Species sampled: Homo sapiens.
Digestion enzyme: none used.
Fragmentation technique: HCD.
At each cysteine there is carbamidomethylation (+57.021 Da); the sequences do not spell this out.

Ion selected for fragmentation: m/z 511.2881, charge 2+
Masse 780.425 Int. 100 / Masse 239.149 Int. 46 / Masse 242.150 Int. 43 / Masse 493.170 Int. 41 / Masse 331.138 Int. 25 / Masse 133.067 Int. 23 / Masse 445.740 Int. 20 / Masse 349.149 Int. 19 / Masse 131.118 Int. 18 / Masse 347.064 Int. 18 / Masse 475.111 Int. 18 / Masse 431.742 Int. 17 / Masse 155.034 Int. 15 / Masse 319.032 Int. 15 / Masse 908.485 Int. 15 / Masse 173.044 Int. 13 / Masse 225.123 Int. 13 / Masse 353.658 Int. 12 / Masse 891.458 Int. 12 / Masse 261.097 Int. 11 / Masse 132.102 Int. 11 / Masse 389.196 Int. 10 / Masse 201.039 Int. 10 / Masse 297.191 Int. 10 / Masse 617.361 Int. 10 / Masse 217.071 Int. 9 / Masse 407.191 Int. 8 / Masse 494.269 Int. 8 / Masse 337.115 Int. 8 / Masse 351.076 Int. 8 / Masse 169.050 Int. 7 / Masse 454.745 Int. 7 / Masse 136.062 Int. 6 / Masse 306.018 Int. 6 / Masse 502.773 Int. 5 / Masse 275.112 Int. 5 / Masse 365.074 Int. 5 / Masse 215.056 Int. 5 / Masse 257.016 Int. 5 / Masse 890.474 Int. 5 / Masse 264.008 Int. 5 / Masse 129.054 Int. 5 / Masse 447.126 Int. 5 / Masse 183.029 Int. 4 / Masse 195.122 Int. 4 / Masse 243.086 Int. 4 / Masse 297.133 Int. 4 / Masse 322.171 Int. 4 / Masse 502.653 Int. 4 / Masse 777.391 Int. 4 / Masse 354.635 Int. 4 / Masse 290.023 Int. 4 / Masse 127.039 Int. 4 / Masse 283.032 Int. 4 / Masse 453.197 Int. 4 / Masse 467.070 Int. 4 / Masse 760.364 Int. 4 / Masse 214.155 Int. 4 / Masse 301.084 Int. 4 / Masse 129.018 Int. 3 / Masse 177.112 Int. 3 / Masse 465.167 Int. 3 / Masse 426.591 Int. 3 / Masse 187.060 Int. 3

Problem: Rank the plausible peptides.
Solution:
1. IQYDRTLL (99%)

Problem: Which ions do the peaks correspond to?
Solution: 132.102: y1 +L | 617.361: y5 | 780.425: y6 +Y | 908.485: y7 +Q | 454.745: y7 2+ | 242.150: b2 +IQ | 777.391: b6 | 389.196: b6 2+ | 890.474: b7 +L | 445.740: b7 2+ | 891.458: y7-NH3 | 225.123: b2-NH3 | 760.364: b6-NH3 | 214.155: a2 | 502.773: precursor-NH3 2+